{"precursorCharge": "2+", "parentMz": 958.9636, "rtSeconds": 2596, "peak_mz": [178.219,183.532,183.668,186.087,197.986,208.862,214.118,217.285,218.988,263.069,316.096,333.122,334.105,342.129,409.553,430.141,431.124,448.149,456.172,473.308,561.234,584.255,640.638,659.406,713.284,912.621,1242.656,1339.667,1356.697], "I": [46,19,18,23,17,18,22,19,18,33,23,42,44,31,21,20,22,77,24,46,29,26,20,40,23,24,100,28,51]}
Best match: NAM[+15.9949]DINPEDIESVNVLK (90%)
PTMs: oxidation on M3; Chemical formula: C80H133N21O31S; Error: -3.7 ppm; Intensity explained: 74%; Backbone bonds with an ion: 7 of 16; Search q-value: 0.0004; Protein match: SusC-like TonB-dependent receptor (Fjoh_0403, A5FMY7); Position in protein: 213-229; Protein's organism: Flavobacterium johnsoniae; Stretches of unproven order: N1-A2, P7-E11, S12-V13, N14-K17
What each peak is:
186.087 b2
214.118 internal VN
263.069 internal M[+15.9949]D
316.096 b3-NH3
333.122 b3
334.105 internal AM[+15.9949]D
342.129 internal PED
430.141 b4-H2O
431.124 b4-NH3
448.149 b4
456.172 internal NPED
473.308 y4
561.234 b5
584.255 internal PEDIE
659.406 y6
1242.656 y11
1339.667 y12-NH3
1356.697 y12

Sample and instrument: The biological material was derived from Flavobacterium johnsoniae UW101. The digesting enzyme was trypsin. Acquisition was done on Orbitrap Fusion Lumos.